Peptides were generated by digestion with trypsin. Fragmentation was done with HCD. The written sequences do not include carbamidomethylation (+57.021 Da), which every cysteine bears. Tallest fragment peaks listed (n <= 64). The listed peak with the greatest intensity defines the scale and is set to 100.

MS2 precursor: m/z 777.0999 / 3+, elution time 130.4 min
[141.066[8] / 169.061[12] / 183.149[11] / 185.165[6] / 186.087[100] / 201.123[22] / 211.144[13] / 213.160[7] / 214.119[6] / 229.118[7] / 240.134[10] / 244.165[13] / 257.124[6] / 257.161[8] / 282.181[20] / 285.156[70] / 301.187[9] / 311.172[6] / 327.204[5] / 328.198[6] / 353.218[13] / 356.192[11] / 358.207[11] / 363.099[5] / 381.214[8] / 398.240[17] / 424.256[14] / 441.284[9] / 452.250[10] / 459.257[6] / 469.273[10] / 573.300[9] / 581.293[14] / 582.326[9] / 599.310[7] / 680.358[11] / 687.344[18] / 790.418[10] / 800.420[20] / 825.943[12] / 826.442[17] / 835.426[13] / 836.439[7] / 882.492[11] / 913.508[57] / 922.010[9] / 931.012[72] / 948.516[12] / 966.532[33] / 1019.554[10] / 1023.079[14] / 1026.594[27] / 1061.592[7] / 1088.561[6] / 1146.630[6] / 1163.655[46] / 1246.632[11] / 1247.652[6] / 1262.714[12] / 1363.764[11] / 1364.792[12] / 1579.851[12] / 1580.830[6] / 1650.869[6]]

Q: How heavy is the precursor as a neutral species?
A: Take the m/z, subtract 1.00728, multiply what remains by 3, and you get 2328.278 Da.

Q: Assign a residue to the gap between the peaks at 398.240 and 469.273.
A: Here the gap is 71.033, a match for alanine (A) with its residue mass of 71.037.

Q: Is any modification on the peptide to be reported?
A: No, none to report.

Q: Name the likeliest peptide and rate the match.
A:
#1 ANVLAPLASETVHILLNNTGGPK (99%)

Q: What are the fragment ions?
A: y2 +PK at 244.17, y3 +G at 301.19, y4 +G at 358.21, y5 +T at 459.26, y6 +N at 573.30, y7 +N at 687.34, y8 +L at 800.42, y9 +L at 913.51, y10 +I at 1026.59, y11 +H at 1163.66, y11²⁺ at 582.33, y12 +V at 1262.71, y13 +T at 1363.76, y15 +SE at 1579.85, y15²⁺ at 790.42, y16 +A at 1650.87, y16²⁺ at 825.94, y17²⁺ +L at 882.49, y18²⁺ +P at 931.01, y20²⁺ +LA at 1023.08, b2 +AN at 186.09, b3 +V at 285.16, b4 +L at 398.24, b5 +A at 469.27, b10 at 966.53, y11-NH3 at 1146.63, y18-H2O²⁺ at 922.01, b2-NH3 at 169.06, b4-NH3 at 381.21, b5-NH3 at 452.25, b10-H2O at 948.52, a3 at 257.16, a5 at 441.28, PL-CO internal at 183.15, VL-CO internal at 185.17, TV internal at 201.12, PL internal at 211.14, VL internal at 213.16, NV internal at 214.12, LAP internal at 282.18, NVL internal at 327.20, APLA internal at 353.22, y16²⁺ 13C at 826.44

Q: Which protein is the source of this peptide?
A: Putative short-chain dehydrogenase/reductase (Bd0506, Q6MQG2, Bdellovibrio bacteriovorus), residues 90 to 112.